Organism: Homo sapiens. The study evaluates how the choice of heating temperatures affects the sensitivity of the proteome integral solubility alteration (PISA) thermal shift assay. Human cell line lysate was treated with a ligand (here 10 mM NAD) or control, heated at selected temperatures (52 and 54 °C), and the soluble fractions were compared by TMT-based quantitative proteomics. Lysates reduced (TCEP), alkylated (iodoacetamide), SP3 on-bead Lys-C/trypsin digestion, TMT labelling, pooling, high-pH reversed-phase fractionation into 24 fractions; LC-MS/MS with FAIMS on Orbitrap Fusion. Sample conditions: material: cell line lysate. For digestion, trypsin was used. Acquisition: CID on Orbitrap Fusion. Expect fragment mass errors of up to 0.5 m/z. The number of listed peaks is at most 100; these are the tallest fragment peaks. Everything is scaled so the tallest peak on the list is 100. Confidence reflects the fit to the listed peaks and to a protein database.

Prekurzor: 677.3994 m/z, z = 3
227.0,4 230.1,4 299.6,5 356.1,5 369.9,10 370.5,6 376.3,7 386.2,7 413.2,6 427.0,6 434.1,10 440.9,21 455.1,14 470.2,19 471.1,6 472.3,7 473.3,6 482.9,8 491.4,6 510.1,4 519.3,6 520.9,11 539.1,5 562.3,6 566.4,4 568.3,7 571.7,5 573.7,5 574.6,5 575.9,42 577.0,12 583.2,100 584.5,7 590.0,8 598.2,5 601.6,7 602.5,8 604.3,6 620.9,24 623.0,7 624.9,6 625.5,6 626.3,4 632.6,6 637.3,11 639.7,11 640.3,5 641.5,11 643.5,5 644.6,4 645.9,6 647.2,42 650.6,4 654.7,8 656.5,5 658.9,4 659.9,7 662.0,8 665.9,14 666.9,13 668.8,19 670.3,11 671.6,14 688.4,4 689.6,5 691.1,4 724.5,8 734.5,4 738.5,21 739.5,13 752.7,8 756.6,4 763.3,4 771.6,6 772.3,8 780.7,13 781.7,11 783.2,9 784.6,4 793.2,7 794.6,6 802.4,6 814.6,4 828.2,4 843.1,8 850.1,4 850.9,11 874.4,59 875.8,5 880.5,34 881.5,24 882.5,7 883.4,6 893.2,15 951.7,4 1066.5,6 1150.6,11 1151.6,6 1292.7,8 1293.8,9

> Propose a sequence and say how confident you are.
LGLPK[+229.1629]PEGEPLSLPTPR (prob. 99%)

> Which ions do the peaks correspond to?
356.1,y(3)-NH3
369.9,b(5)²⁺
440.9,y(8)²⁺
470.2,y(4)
471.1,y(4) 13C
575.9,b(9)²⁺
583.2,y(5) or y(14)³⁺
620.9,y(15)³⁺
639.7,y(16)³⁺
647.2,y(12)²⁺
670.3,y(6)
671.6,precursor-H2O³⁺
724.5,b(12)²⁺
738.5,b(5)
874.4,y(14)²⁺
880.5,y(8)
881.5,y(8) 13C
1066.5,y(10)
1150.6,b(9)
1151.6,b(9) 13C
1292.7,y(12)

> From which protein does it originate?
[F-actin]-monooxygenase MICAL3 (MICAL3, Q7RTP6), residues 1389 to 1405.

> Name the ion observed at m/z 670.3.
The m/z 670.3 peak is y(6), meaning the last 6 residues (SLPTPR), charge 1+.

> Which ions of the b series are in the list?
b5, b9 and b12.